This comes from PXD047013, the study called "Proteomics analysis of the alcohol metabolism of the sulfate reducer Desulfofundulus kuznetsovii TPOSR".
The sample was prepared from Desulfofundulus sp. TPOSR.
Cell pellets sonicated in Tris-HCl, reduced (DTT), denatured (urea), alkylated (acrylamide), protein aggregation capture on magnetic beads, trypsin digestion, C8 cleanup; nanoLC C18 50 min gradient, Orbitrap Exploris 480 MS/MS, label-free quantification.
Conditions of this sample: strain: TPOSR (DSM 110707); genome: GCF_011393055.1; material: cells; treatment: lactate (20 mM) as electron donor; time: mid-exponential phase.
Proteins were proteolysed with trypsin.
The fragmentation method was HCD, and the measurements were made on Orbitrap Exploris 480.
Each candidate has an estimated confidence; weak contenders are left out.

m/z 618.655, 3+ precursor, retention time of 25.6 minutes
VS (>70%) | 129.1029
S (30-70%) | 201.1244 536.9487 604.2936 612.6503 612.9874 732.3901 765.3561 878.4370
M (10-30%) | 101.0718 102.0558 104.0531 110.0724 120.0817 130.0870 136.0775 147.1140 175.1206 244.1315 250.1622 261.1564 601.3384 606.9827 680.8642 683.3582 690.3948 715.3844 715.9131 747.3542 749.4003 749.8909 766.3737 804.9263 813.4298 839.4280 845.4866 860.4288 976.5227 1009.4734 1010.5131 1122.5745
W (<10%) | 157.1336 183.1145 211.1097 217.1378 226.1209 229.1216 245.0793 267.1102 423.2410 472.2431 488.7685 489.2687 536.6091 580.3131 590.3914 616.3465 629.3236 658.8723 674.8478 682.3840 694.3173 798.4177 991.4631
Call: EVQHEAALMIKDVENK - 99%
Modifications: none
Elemental formula: C79H132N22O27S
Theoretical neutral mass: 1852.9353 Da
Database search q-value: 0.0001
Residues the ladder does not order: E1-V2, V13-E14
Assigned peaks:
| m/z | ion |
|---|---|
| 101.0718 | Q immonium |
| 102.0558 | a1+ |
| 104.0531 | M immonium |
| 110.0724 | H immonium |
| 129.1029 | y1-H2O+ |
| 130.0870 | y1-NH3+ |
| 147.1140 | y1+ |
| 201.1244 | a2+ |
| 211.1097 | b2-H2O+ |
| 229.1216 | b2+ |
| 244.1315 | y2-NH3+ |
| 261.1564 | y2+ |
| 267.1102 | int HE |
| 423.2410 | y7++ |
| 472.2431 | y4-NH3+ |
| 488.7685 | y8++ |
| 489.2687 | y4+ |
| 604.2936 | y5+ |
| 612.6503 | precursor-H2O+++ |
| 612.9874 | precursor-NH3+++ |
| 616.3465 | y11++ |
| 674.8478 | b12-NH3++ |
| 680.8642 | y12++ |
| 683.3582 | b12++ |
| 694.3173 | b6+ |
| 732.3901 | y6+ |
| 747.3542 | b7-H2O+ |
| 749.4003 | y13++ |
| 765.3561 | b7+ |
| 804.9263 | y14-NH3++ |
| 813.4298 | y14++ |
| 845.4866 | y7+ |
| 860.4288 | b8-H2O+ |
| 878.4370 | b8+ |
| 976.5227 | y8+ |
| 991.4631 | b9-H2O+ |
| 1009.4734 | b9+ |
| 1122.5745 | b10+ |